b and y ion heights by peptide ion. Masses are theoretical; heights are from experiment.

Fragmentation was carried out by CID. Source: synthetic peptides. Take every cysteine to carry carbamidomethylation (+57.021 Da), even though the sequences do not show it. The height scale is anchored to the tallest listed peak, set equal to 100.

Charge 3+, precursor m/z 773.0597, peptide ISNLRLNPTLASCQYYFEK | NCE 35
276.155 8 y2
315.166 6 b3
349.221 1 b6^2+
375.179 1 y5^2+
406.243 7 b7^2+
423.224 61 y3
428.250 6 b4
439.208 5 y6^2+
454.769 3 b8^2+
505.293 48 b9^2+
519.224 24 y7^2+
561.835 87 b10^2+
562.740 37 y8^2+
586.287 75 y4
597.354 80 b11^2+
598.258 47 y9^2+
640.870 46 b12^2+
654.800 40 y10^2+
697.436 23 b6
705.324 8 y11^2+
720.885 39 b13^2+
749.350 73 y5
753.850 59 y12^2+
784.914 18 b14^2+
810.872 8 y13^2+
811.478 59 b7
866.446 91 b15^2+
867.414 37 y14^2+
877.409 50 y6
1009.579 37 b9
1037.440 91 y7
1059.028 15 y17^2+
1102.544 10 y18^2+
1122.663 32 b10
1124.472 100 y8
1193.700 25 b11
1195.509 83 y9
1280.732 8 b12
1308.593 19 y10
1440.763 2 b13
1506.693 5 y12
1731.885 1 b15

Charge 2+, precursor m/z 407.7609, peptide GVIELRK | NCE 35
147.113 7 y1
157.097 15 b2
270.181 13 b3
273.174 2 y4^2+
303.214 9 y2
329.716 2 y5^2+
334.708 1 b6^2+
379.250 9 y6^2+
399.224 12 b4
416.298 54 y3
512.308 5 b5
545.341 100 y4
658.425 88 y5
668.409 23 b6
757.493 1 y6

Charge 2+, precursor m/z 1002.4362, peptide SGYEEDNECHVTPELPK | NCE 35
308.124 1 b3
357.250 10 y3
437.167 2 b4
486.292 3 y4
540.779 1 y9^2+
566.209 3 b5
583.345 79 y5
605.300 1 y10^2+
611.209 1 b10^2+
660.743 1 b11^2+
662.322 4 y11^2+
681.236 7 b6
684.393 59 y6
711.267 2 b12^2+
719.835 6 y12^2+
759.794 1 b13^2+
783.461 14 y7
784.357 15 y13^2+
795.279 2 b7
824.315 4 b14^2+
848.878 11 y14^2+
880.857 5 b15^2+
920.520 23 y8
924.322 6 b8
929.383 3 b16^2+
930.409 12 y15^2+
958.920 3 y16^2+
1080.551 26 y9
1084.352 4 b9
1209.593 11 y10
1221.411 24 b10
1320.480 75 b11
1323.636 30 y11
1421.527 100 b12
1438.663 14 y12
1518.580 1 b13
1567.706 6 y13
1647.623 19 b14
1696.748 1 y14
1760.707 58 b15
1859.812 1 y15

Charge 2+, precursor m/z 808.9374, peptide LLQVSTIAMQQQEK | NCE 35
227.175 1 b2
276.155 2 y2
355.234 16 b3
404.214 4 y3
454.302 15 b4
532.273 14 y4
541.334 14 b5
582.290 2 y10^2+
631.824 7 y11^2+
642.382 19 b6
660.331 28 y5
695.853 60 y12^2+
752.395 11 y13^2+
755.466 38 b7
791.372 79 y6
826.503 12 b8
862.409 100 y7
957.544 19 b9
975.493 51 y8
1076.541 71 y9
1085.602 11 b10
1163.573 61 y10
1213.661 8 b11
1262.641 36 y11
1341.719 7 b12
1390.699 3 y12
1470.762 10 b13
1503.784 1 y13

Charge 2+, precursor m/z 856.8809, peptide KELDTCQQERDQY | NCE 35
258.145 3 b2
310.140 3 y2
371.229 7 b3
374.171 1 b6^2+
425.167 1 y3
438.200 1 b7^2+
486.256 38 b4
502.229 1 b8^2+
563.733 1 y8^2+
581.268 37 y4
587.304 5 b5
614.257 1 y9^2+
644.801 7 b10^2+
671.770 1 y10^2+
702.315 77 b11^2+
710.310 29 y5
728.312 2 y11^2+
747.334 7 b6
766.344 82 b12^2+
792.833 5 y12^2+
838.369 29 y6
875.393 7 b7
966.428 18 y7
1003.451 11 b8
1126.458 30 y8
1132.494 20 b9
1227.506 100 y9
1288.595 5 b10
1342.533 31 y10
1403.622 26 b11
1455.617 31 y11
1531.681 1 b12
1584.659 17 y12

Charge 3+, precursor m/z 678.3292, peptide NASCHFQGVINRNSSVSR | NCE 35
186.087 1 b2
224.629 1 y4^2+
262.151 3 y2
268.145 1 y5^2+
273.119 3 b3
325.167 1 y6^2+
359.142 1 b6^2+
361.219 1 y3
403.217 2 y7^2+
423.172 1 b7^2+
433.150 3 b4
448.251 2 y4
451.682 3 b8^2+
460.239 6 y8^2+
501.217 2 b9^2+
516.781 14 y9^2+
535.283 10 y5
557.759 6 b10^2+
566.315 8 y10^2+
570.209 14 b5
594.826 42 y11^2+
614.780 21 b11^2+
649.326 8 y6
658.855 36 y12^2+
692.831 2 b12^2+
717.277 7 b6
732.389 90 y13^2+
749.852 2 b13^2+
793.368 6 b14^2+
800.919 100 y14^2+
805.427 1 y7
836.884 2 b15^2+
845.336 7 b7
880.934 71 y15^2+
886.418 6 b16^2+
902.357 5 b8
929.934 8 b17^2+
959.969 5 y17^2+
1001.426 5 b9
1032.554 1 y9
1114.510 2 b10
1188.644 1 y11
1228.553 1 b11

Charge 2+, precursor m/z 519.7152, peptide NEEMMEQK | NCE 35
147.113 1 y1
244.093 79 b2
268.131 1 y4^2+
275.171 1 y2
373.135 8 b3
398.172 2 y6^2+
404.214 100 y3
462.694 7 y7^2+
504.176 1 b4
535.254 2 y4
635.216 38 b5
666.295 1 y5
764.259 1 b6
795.338 39 y6
892.318 4 b7
924.380 1 y7

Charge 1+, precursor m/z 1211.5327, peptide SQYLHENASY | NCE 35
379.161 2 b3
454.193 1 y4
492.245 4 b4
583.236 2 y5
629.304 31 b5
720.295 51 y6
758.347 64 b6
833.379 14 y7
872.390 47 b7
943.427 100 b8
996.442 24 y8
1030.459 53 b9
1124.501 1 y9